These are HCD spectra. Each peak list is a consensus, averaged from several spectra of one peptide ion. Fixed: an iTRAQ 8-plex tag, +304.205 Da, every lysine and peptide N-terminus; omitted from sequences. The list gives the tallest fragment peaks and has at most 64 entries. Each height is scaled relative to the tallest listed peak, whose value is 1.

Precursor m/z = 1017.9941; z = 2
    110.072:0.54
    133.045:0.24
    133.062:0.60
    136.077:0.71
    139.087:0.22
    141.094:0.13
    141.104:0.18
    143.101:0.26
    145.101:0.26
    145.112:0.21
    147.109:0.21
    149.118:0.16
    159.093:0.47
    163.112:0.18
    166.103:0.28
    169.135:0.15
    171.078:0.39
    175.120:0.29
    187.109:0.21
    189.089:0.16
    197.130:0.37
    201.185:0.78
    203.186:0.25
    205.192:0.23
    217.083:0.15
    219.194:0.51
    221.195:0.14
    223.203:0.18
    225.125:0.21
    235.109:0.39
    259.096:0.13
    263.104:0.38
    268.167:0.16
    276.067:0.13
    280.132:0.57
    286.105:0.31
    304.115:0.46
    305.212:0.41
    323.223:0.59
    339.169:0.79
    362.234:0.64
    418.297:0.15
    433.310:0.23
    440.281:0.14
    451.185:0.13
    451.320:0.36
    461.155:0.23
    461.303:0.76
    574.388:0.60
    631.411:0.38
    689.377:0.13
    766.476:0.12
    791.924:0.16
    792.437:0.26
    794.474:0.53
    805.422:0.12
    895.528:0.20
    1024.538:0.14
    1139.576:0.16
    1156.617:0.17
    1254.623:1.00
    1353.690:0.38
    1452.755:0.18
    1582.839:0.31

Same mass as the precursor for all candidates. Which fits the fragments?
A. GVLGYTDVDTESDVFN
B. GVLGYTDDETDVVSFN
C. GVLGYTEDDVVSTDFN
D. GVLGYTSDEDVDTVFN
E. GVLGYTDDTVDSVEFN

GVLGYTEDDVVSTDFN, listed as C. The b and y ion matches total 8 for A, 9 for B, 12 for C, 8 for D and 8 for E.

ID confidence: very high, 99%
Peak labels: y1+ +N (133.06), y2+ +F (280.13), b1+ +G (362.23), b2+ +V (461.30), b3+ +L (574.39), b4+ +G (631.41), b5+ +Y (794.47), b6+ +T (895.53), b8+ +ED (1139.58), b9+ +D (1254.62), b10+ +V (1353.69), b11+ +V (1452.76), y2-NH3+ (263.10), a2+ (433.31), a5+ (766.48), int. STD-H2O (286.11), int. STD (304.12), int. GYTE (451.19), int. TEDD (461.16), imm Y (136.08), whole tag (305.21)